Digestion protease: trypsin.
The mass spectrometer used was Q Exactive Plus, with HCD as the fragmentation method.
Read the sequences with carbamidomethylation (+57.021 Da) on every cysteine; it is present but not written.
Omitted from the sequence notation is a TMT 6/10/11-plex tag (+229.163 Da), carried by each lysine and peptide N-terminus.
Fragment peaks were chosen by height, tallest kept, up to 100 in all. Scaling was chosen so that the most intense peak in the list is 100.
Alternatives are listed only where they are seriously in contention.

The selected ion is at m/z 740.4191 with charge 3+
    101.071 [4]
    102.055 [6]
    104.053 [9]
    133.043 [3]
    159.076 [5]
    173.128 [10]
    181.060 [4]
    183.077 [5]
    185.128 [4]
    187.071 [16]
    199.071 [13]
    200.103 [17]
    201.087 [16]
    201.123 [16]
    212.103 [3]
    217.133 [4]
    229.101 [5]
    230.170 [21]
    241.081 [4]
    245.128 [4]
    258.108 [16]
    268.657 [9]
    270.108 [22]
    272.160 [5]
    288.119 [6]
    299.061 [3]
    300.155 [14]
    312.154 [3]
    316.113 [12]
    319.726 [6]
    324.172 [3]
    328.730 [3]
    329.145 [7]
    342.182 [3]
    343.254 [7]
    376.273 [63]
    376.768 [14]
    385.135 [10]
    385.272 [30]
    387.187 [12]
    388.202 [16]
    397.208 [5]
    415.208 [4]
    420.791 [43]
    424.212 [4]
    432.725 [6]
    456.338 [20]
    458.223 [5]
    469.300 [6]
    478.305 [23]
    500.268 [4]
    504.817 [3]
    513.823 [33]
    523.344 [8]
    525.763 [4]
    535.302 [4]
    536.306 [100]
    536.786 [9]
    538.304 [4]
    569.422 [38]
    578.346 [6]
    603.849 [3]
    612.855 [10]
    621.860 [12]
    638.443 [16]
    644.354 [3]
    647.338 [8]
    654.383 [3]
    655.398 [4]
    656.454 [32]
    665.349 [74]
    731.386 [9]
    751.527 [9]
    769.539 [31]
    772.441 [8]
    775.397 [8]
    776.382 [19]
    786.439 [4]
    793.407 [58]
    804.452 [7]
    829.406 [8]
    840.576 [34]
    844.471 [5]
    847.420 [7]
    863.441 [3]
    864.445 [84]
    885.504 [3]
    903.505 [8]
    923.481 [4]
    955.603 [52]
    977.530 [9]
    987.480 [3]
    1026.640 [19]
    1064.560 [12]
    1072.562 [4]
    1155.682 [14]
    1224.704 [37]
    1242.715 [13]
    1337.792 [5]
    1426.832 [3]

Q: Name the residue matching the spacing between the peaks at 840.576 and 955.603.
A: The peaks are 115.027 apart, matching aspartate (D) with residue mass 115.027.

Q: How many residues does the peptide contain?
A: Peptide length = 16 residues.

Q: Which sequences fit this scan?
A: LIISLADAESIAQECK
Est. probability: 0.99

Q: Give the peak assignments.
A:
101.071 Q immonium
102.055 E immonium
133.043 C(cam) immonium
159.076 internal-AD-CO
173.128 internal-IS-CO
183.077 internal-AE-H2O
185.128 internal-LA
187.071 internal-AD
200.103 internal-AQ
201.087 internal-AE
201.123 internal-IS
230.170 tag ion
258.108 internal-QE
268.657 y2++
270.108 internal-AES-H2O
272.160 internal-SLA
288.119 internal-AES
300.155 internal-LAD
316.113 internal-DAE
324.172 y3-H2O++
329.145 internal-AQE
343.254 b1+
376.273 y1+
387.187 internal-SLAD
388.202 y4-H2O++
397.208 y4++
424.212 y5-NH3++
432.725 y5++
456.338 b2+
536.306 y2+
569.422 b3+
638.443 b4-H2O+
647.338 y3-H2O+
656.454 b4+
665.349 y3+
751.527 b5-H2O+
769.539 b5+
775.397 y4-H2O+
776.382 y4-NH3+
793.407 y4+
840.576 b6+
847.420 y5-NH3+
864.445 y5+
955.603 b7+
977.530 y6+
1026.640 b8+
1064.560 y7+
1155.682 b9+
1224.704 b10-H2O+
1242.715 b10+
1337.792 b11-H2O+
1426.832 b12+

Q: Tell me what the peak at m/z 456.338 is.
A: The signal at m/z 456.338 is annotated b2+: the first 2 residues (LI), charge 1+.

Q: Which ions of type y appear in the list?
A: y1, y2, y3, y4, y5, y6 and y7.

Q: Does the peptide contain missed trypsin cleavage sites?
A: It has none.